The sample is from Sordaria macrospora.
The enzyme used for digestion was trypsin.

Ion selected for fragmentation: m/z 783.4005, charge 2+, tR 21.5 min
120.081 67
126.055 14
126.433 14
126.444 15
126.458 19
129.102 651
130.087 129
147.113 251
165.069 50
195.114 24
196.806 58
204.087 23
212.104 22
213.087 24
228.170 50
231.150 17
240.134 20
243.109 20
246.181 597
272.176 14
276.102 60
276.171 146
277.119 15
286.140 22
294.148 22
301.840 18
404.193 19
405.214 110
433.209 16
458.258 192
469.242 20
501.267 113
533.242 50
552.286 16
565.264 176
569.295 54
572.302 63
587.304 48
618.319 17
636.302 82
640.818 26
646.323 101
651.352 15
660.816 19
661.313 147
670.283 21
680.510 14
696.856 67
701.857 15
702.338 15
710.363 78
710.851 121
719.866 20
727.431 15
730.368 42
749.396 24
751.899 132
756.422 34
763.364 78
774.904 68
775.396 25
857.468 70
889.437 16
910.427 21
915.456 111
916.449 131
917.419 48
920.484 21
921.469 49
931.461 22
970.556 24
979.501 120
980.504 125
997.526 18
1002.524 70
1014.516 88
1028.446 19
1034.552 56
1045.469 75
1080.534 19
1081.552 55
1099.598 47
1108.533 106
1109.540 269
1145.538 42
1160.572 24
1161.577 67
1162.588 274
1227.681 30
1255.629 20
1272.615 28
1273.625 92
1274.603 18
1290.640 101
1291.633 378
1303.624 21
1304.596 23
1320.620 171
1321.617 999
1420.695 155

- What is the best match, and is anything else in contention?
  FKEFVGRDEPDVK
Confidence: 99%

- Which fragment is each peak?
  y1-H2O = 129.102; y2 = 246.181; y1 = 147.113; y4 = 458.258; b11 = 1320.620; b2 = 276.171; y1-NH3 = 130.087; b8 isotope = 980.504; b8 = 979.501; y8 = 915.456; b3 = 405.214; b9 = 1108.533; y11 = 1290.640; y11-NH3 = 1273.625; y9 = 1014.516; immonium F = 120.081; y10 = 1161.577; y10-H2O 2+ = 572.302; y5-H2O = 569.295; y2-H2O = 228.170; y5 = 587.304; y11-H2O = 1272.615; b11 2+ = 660.816; b4 = 552.286; internal EFVG = 433.209; b5 = 651.352; y6 = 702.338

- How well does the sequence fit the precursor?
  The error is -1.3 ppm, given a calculated m/z of 783.4016.

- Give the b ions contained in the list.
  b2, b3, b4, b5, b8, b9 and b11.